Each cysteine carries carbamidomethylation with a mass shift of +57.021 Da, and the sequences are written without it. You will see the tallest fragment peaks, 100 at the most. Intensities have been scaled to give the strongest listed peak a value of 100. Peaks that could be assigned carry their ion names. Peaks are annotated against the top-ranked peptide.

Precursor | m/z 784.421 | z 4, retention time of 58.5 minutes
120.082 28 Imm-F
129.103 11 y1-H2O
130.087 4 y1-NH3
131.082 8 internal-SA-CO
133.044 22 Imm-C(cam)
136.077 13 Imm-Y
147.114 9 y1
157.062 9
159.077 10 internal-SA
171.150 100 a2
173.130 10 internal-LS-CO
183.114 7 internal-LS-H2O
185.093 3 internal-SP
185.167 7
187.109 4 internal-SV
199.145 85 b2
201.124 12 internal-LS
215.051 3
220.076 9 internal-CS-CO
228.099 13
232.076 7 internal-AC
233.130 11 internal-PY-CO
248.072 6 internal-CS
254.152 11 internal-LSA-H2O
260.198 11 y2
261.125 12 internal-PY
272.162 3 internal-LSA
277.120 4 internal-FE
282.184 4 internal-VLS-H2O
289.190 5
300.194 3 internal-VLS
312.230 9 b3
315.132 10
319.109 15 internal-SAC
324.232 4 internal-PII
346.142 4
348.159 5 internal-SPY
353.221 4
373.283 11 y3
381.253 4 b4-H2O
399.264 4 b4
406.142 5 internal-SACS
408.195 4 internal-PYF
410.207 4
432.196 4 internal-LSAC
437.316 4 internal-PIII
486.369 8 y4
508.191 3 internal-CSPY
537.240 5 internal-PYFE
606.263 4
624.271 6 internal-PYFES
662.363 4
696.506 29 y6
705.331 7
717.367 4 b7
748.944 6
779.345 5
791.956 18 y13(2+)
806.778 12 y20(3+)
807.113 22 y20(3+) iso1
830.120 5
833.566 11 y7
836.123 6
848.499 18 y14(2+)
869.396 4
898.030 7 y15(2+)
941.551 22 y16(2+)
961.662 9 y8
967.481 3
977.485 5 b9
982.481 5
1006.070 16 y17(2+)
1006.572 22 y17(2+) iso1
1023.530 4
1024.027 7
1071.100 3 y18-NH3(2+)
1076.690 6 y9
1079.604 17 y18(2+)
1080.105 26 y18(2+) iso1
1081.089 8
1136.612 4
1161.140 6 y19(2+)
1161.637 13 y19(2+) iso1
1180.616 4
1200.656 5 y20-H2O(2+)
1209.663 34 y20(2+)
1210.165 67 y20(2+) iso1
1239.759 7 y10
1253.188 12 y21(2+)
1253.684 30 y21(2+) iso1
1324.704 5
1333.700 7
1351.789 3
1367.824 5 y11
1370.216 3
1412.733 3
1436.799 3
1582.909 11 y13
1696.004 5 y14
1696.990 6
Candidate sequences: {"VVLSACSPYFESVLSQQYDKHPIIILK": "secure, 99%"}
Share of listed intensity explained: 85%
Cleavages seen: 22 of 26
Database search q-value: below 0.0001
Source protein: Longitudinals lacking protein-like isoform X1 (LOC113498135, A0A7E5VZW9)
Organism: Trichoplusia ni

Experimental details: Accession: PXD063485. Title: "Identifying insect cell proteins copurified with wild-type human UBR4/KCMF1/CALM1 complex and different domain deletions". Material from Trichoplusia ni was analysed. Sample details: strain: High Five cells; material: purified recombinant human UBR4/KCMF1/CALM1 complex with copurified insect proteins; extract: HisTrap affinity and size-exclusion purification. The proteins underwent trypsin digestion. Which instrument and fragmentation? Orbitrap Exploris 480 and HCD.